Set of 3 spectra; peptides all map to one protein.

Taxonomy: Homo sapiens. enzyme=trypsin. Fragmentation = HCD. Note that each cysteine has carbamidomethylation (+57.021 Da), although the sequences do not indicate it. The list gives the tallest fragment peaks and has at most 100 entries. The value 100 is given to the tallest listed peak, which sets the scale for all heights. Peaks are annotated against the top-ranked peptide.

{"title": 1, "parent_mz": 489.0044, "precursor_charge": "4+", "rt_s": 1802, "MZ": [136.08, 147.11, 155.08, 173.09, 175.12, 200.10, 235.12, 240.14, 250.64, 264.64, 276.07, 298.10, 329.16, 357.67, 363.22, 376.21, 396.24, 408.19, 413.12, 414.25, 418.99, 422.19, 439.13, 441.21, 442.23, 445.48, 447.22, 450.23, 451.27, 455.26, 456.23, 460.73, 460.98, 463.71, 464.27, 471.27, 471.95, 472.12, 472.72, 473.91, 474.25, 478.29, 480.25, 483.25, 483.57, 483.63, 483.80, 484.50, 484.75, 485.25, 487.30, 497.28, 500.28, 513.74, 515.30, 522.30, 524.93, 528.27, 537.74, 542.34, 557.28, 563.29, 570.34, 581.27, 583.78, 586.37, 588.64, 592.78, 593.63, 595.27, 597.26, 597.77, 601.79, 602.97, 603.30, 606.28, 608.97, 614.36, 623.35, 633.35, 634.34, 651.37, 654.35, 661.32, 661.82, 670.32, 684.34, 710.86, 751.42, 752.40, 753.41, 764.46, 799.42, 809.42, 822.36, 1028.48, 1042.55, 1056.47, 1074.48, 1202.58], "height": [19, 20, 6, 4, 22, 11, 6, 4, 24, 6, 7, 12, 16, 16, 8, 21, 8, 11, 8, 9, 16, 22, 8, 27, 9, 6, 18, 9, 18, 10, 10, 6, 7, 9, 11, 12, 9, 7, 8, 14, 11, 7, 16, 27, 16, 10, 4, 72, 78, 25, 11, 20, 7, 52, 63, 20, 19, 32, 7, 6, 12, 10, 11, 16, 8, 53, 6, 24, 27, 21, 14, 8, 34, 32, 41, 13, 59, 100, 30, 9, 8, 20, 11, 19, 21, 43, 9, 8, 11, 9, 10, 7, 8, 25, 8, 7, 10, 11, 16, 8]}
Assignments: 147.11 [y1], 651.37 [y5], 764.46 [y6], 464.27 [y7^2+], 1042.55 [y8], 1202.58 [y9], 601.79 [y9^2+], 670.32 [y10^2+], 447.22 [y10^3+], 414.25 [b4], 515.30 [b5], 614.36 [b6], 751.42 [b7], 376.21 [b7^2+], 456.23 [b8^2+], 513.74 [b9^2+], 595.27 [b10^2+], 524.93 [b13^3+], 557.28 [b14^3+], 602.97 [b15^3+], 363.22 [y3-18], 634.34 [y5-17], 592.78 [y9-18^2+], 661.32 [y10-18^2+], 396.24 [b4-18], 497.28 [b5-18], 487.30 [a5], 586.37 [a6], 484.50 [parent-18^4+], 484.75 [parent-17^4+], 235.12 [internal PH], 276.07 [internal CD], 298.10 [internal HC], 413.12 [internal HCD], 439.13 [internal CDY], 136.08 [immonium Y], 603.30 [b15^3+ isotope], 661.82 [y10-18^2+ isotope]
Leading candidate: RVGTTVHCDYLNRPHK, 0.99

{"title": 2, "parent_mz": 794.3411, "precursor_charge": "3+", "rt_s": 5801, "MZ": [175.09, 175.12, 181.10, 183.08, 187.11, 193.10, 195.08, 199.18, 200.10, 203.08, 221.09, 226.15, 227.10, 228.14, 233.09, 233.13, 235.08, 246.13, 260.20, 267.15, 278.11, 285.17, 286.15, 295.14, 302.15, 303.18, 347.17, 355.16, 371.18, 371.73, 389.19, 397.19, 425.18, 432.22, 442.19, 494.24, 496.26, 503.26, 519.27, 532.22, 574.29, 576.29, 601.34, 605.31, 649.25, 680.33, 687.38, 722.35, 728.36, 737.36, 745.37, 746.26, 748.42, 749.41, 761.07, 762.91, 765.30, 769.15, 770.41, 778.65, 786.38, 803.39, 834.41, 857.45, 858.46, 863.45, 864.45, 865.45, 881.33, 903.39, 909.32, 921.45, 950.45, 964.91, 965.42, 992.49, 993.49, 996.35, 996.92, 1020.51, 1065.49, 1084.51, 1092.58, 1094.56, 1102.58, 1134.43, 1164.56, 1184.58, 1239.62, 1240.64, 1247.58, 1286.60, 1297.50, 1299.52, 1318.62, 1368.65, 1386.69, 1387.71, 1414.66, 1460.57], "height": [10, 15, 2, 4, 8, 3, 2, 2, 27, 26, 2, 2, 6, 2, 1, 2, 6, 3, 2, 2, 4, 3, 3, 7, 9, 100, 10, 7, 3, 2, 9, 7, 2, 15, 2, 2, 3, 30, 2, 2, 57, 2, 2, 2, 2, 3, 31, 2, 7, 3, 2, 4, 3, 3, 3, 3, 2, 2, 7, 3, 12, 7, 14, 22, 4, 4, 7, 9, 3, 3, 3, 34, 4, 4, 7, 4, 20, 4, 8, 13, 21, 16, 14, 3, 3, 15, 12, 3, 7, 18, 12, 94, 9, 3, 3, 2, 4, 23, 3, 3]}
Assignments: 175.12 [y1], 303.18 [y2], 432.22 [y3], 503.26 [y4], 574.29 [y5], 687.38 [y6], 834.41 [y7], 921.45 [y8], 1084.51 [y9], 1247.58 [y10], 996.92 [y16^2+], 203.08 [b2], 302.15 [b3], 389.19 [b4], 1134.43 [b10], 1297.50 [b11], 1460.57 [b12], 285.17 [y2-18], 286.15 [y2-17], 770.41 [y7-64], 857.45 [y8-64], 1020.51 [y9-64], 371.18 [b4-18], 175.09 [a2], 187.11 [internal VS], 227.10 [internal PE], 235.08 [internal SM[Oxidation]], 355.16 [internal PEQ], 442.19 [internal SPEQ], 746.26 [internal PEQCCA]
Leading candidate: AMVSPEQCCAYYSM[Oxidation]IAAEQR, 0.99

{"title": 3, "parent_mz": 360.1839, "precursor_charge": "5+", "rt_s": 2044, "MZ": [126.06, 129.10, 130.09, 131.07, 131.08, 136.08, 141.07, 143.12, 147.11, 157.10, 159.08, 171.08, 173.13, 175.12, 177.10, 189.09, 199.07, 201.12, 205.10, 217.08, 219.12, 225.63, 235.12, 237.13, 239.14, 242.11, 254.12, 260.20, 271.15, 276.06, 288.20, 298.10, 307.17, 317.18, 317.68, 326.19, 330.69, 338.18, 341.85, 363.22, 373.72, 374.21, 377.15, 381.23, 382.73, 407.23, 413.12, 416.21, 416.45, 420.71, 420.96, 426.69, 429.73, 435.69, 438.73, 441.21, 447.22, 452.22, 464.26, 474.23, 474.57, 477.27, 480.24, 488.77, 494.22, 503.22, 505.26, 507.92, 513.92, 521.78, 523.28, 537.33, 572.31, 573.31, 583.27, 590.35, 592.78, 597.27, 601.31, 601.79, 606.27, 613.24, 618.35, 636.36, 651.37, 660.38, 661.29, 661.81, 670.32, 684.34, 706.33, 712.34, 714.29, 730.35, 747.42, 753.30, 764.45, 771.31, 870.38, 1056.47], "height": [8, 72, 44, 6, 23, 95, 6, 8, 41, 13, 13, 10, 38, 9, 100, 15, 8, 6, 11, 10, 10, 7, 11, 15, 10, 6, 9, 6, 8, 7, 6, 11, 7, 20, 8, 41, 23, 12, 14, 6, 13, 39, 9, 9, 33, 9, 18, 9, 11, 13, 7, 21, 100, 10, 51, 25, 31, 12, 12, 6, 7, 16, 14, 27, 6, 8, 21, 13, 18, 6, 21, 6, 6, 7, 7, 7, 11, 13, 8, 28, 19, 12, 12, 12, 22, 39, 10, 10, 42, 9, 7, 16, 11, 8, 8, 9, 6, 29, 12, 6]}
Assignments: 147.11 [y1], 381.23 [y3], 537.33 [y4], 651.37 [y5], 326.19 [y5^2+], 764.45 [y6], 382.73 [y6^2+], 464.26 [y7^2+], 521.78 [y8^2+], 601.79 [y9^2+], 670.32 [y10^2+], 447.22 [y10^3+], 480.24 [y11^3+], 513.92 [y12^3+], 157.10 [b2], 870.38 [b8], 435.69 [b8^2+], 130.09 [y1-17], 363.22 [y3-18], 317.68 [y5-17^2+], 747.42 [y6-17], 592.78 [y9-18^2+], 661.81 [y10-17^2+], 426.69 [b8-18^2+], 129.10 [a2], 338.18 [internal TVH], 413.12 [internal HCD], 505.26 [internal NRPH], 136.08 [immonium Y]
Leading candidate: VGTTVHCDYLNRPHK, 0.99

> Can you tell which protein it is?
Transcription initiation factor TFIID subunit 1 (TAF1, P21675).